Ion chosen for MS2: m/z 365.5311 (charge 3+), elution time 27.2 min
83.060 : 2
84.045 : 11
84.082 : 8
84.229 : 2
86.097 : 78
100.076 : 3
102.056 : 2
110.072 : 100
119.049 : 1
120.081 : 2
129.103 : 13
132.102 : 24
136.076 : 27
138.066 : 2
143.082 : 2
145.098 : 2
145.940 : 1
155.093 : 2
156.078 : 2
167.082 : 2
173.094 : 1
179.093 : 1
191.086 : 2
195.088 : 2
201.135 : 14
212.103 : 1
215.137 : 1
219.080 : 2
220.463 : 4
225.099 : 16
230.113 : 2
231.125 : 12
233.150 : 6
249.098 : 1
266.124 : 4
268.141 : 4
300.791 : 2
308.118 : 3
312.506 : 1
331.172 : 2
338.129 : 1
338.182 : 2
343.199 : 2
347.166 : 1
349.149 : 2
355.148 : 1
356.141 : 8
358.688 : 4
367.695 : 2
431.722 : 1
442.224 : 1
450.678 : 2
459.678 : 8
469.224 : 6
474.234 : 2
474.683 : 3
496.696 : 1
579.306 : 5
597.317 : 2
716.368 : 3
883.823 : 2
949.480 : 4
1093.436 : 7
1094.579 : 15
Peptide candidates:
* HSMLKHQTL, probability 99%
Chemical formula: C47H79N15O13S | Calculated monoisotopic mass: 1093.5702 Da | Share of listed intensity explained: 67% | From protein: Large ribosomal subunit protein uL4m (MRPL4, Q9BYD3) | Residues the ladder does not order: H1-S2
Peak assignments:
immonium H: 110.072
immonium L/I: 86.097
y1: 132.102
b2: 225.099
precursor: 1094.579
immonium Q-NH3: 84.045
b3: 356.141
immonium K-NH3: 84.082
b4: 469.224
y2: 233.150
b5-H2O: 579.306
int HQ: 266.124
b6-H2O^2+: 358.688
b6-H2O: 716.368
b5: 597.317
y3-H2O: 343.199
b6^2+: 367.695
int QT: 230.113
int SM: 219.080
int SM-CO: 191.086
b3-H2O: 338.129
b7^2+: 431.722
int QT-H2O: 212.103
y2-H2O: 215.137

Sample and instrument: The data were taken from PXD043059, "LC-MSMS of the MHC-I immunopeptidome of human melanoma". In terms of species, the sample is from Homo sapiens. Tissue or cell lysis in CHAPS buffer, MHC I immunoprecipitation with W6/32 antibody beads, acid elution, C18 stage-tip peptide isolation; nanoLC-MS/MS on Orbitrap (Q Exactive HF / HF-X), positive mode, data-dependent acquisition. Experimental condition: extract: MHC class I immunoprecipitated peptides. No enzymatic digestion preceded the measurement of these peptides.